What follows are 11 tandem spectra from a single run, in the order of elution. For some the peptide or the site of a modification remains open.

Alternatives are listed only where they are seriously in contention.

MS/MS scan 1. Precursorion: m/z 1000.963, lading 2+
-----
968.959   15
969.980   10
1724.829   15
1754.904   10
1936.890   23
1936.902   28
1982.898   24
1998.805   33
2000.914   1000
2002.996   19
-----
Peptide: M(+15.99)EKEYQNEEVSTVDGVK
Match probability: 60%
Neutral mass: 1999.911 Da
Assigned peaks: y15+ = 1724.829, prec-CH4SO++ = 968.959, prec+ = 2000.914

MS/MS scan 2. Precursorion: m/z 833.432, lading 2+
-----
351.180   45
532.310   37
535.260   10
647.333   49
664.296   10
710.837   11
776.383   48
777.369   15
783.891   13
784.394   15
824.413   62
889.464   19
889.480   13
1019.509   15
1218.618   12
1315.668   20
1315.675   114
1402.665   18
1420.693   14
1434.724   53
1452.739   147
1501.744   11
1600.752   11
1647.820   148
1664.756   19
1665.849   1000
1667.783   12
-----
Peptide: VNHPSEILEDGQTVK
Match probability: 99%
Protein match: Small ribosomal subunit protein bS1 (D1631_12990, A0A3M7L991); Neutral mass: 1664.849 Da
Assigned peaks: y5+ = 532.310, y6+ = 647.333, y7+ = 776.383, y8+ = 889.464, y11+ = 1218.618, y12+ = 1315.675, y13+ = 1452.739, y14++ = 783.891, b3+ = 351.180, b5+ = 535.260, b6+ = 664.296, b9+ = 1019.509, b13+ = 1420.693, b13++ = 710.837, y13-H2O+ = 1434.724, b13-H2O+ = 1402.665, b14-H2O+ = 1501.744, prec-H2O++ = 824.413, prec+ = 1665.849, y14++ 13C = 784.394

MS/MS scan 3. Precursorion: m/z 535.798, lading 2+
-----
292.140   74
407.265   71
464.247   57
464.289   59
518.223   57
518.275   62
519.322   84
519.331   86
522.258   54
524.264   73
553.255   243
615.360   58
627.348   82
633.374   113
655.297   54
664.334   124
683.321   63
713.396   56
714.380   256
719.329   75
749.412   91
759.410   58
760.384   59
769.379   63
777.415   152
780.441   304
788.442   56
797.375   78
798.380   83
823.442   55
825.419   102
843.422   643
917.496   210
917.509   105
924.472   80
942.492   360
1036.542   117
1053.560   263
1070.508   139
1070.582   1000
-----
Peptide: KVESYGLFK
Match probability: 99%
Protein match: GAPS4b N-terminal domain-containing protein (D1632_05485, A0A3M7LEF3); Neutral mass: 1069.581 Da
Assigned peaks: y3+ = 407.265, y4+ = 464.289, y5+ = 627.348, y6+ = 714.380, y7+ = 843.422, y8+ = 942.492, b6+ = 664.334, b7+ = 777.415, b8+ = 924.472, y7-H2O+ = 825.419, b7-H2O+ = 759.410, b7-NH3+ = 760.384, prec+ = 1070.582

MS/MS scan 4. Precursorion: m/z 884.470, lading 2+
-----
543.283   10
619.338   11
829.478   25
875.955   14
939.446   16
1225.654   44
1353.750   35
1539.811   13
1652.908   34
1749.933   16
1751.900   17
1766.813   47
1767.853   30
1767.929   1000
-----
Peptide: DLADKPNANPISSIQGK
Match probability: 90%
Protein match: SusC/RagA family TonB-linked outer membrane protein (D1632_13015, A0A3M7L928); Neutral mass: 1766.925 Da
Assigned peaks: y6+ = 619.338, y8+ = 829.478, y12+ = 1225.654, y13+ = 1353.750, y15+ = 1539.811, y16+ = 1652.908, b5+ = 543.283, b9+ = 939.446, prec-NH3++ = 875.955, prec+ = 1767.929

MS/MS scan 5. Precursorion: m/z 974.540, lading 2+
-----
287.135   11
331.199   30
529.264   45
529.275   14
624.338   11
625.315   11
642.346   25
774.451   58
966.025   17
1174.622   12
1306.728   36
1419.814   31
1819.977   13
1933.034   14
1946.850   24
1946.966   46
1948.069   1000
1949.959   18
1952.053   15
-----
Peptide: NTAIEIPAHNIPAFKPSK
Match probability: 90%
Protein match: Integration host factor subunit beta (D1631_15005, A0A3M7THV8); Neutral mass: 1947.065 Da
Assigned peaks: y3+ = 331.199, y7+ = 774.451, y12+ = 1306.728, y13+ = 1419.814, b3+ = 287.135, b5+ = 529.264, b6+ = 642.346, b11+ = 1174.622, b6-H2O+ = 624.338, b6-NH3+ = 625.315, prec-NH3++ = 966.025, prec+ = 1948.069

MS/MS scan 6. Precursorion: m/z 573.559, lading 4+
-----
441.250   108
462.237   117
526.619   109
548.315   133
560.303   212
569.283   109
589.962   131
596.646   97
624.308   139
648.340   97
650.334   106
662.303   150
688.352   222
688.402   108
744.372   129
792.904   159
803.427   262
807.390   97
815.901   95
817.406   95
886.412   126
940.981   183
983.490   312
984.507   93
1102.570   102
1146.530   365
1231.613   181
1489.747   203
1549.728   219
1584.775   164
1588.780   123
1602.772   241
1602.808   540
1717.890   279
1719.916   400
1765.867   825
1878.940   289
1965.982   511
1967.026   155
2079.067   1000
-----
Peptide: IVLSLYNEKEADLDKNIGEK
Match probability: 99%
Protein match: starch synthase (D1631_15570, A0A3M7LAJ4); Neutral mass: 2290.207 Da
Assigned peaks: y5+ = 560.303, y6+ = 688.402, y7+ = 803.427, y10+ = 1102.570, y11+ = 1231.613, y14+ = 1602.808, y15+ = 1765.867, y16+ = 1878.940, y17+ = 1965.982, y17++ = 983.490, y18+ = 2079.067, b12++ = 688.352, y14-H2O+ = 1584.775, y14-H2O++ = 792.904

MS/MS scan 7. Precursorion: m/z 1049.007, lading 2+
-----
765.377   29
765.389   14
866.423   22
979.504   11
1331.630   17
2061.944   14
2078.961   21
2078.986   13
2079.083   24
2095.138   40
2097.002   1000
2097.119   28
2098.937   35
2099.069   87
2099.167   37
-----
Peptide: AQMDADMKNILTPEQYTK
Match probability: 60%
Neutral mass: 2095.999 Da
Assigned peaks: y6+ = 765.377, y7+ = 866.423, y8+ = 979.504, prec+ = 2097.002

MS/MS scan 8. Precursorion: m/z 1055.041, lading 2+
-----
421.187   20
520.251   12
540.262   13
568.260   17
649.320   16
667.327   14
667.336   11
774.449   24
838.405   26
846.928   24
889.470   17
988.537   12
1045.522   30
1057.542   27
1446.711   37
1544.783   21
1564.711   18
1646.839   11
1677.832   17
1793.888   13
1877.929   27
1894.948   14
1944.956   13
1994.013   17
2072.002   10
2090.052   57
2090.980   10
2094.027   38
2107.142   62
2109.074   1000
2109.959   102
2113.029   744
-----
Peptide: LTTEQHQWVYDYIVSVK
Match probability: 90%
Protein match: Cytochrome C (D1632_01175, A0A3M7LEV6); Neutral mass: 2108.067 Da
Assigned peaks: y14+ = 1793.888, y15+ = 1894.948, b7+ = 838.405, b12+ = 1564.711, y13-H2O+ = 1646.839, y15-NH3+ = 1877.929, b16-H2O+ = 1944.956, prec+ = 2109.074

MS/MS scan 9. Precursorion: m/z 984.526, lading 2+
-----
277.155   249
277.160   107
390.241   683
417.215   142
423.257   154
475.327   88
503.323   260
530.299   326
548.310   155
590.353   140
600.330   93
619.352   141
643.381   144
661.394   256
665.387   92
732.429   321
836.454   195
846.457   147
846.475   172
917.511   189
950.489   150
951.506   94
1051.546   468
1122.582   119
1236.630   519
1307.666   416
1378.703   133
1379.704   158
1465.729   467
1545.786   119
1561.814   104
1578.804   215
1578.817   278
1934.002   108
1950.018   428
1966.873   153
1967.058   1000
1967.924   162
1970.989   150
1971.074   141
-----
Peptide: YLIISAANATNGNELYIK
Match probability: 99%
Neutral mass: 1967.037 Da
Assigned peaks: y3+ = 423.257, y5+ = 665.387, y7+ = 836.454, y8+ = 950.489, y9+ = 1051.546, y10+ = 1122.582, y11+ = 1236.630, y12+ = 1307.666, y13+ = 1378.703, y14+ = 1465.729, y15+ = 1578.817, y16++ = 846.457, b2+ = 277.155, b3+ = 390.241, b4+ = 503.323, b5+ = 590.353, b6+ = 661.394, b7+ = 732.429, b8+ = 846.475, b9+ = 917.511, b15+ = 1545.786, b6-H2O+ = 643.381, a4+ = 475.327, y13+ 13C = 1379.704

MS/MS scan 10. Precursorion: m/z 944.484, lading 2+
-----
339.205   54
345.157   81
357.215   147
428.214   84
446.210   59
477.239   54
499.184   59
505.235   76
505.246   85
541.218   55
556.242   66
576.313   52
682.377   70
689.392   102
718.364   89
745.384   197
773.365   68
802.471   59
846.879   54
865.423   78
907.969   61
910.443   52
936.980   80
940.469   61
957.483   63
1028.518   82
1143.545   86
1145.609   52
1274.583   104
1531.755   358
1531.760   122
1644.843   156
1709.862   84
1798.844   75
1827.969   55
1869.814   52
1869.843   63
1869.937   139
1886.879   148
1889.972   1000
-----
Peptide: DKLPIDQNVFNVWDGK
Match probability: 90%
Neutral mass: 1886.953 Da
Assigned peaks: y4+ = 505.235, y6+ = 718.364, y7+ = 865.423, y13+ = 1531.755, y14+ = 1644.843, b3+ = 357.215, b6+ = 682.377, b3-H2O+ = 339.205
Probable co-eluting peptide: GYDYIMDANSSAFIYR [z=2] - b4+ = 499.184, y8+ = 957.483, y9+ = 1028.518, y10+ = 1143.545, y11+ = 1274.583

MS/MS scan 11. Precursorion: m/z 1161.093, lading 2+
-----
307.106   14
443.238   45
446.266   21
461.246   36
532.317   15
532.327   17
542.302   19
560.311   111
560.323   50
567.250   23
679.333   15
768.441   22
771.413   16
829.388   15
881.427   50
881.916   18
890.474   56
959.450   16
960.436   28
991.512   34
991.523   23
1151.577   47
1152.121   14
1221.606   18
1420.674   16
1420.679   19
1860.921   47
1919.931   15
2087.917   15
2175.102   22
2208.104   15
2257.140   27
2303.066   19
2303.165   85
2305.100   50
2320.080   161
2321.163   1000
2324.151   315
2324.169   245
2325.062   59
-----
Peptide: ISDLINNGFENITPILDNYR
Match probability: 60%
Neutral mass: 2320.171 Da
Assigned peaks: y4+ = 567.250, y7+ = 890.474, y8+ = 991.523, y19+ = 2208.104, y15-H2O++ = 881.427, y15-NH3++ = 881.916, prec+ = 2321.163

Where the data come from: Species sampled: Chryseobacterium nematophagum. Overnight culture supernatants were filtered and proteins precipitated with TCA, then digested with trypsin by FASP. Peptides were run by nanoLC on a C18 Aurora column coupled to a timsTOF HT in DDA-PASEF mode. The sample: material: culture supernatant (secreted proteins); time: overnight culture; extract: TCA precipitation. Protein digestion was performed with trypsin. Data were collected on timsTOF HT.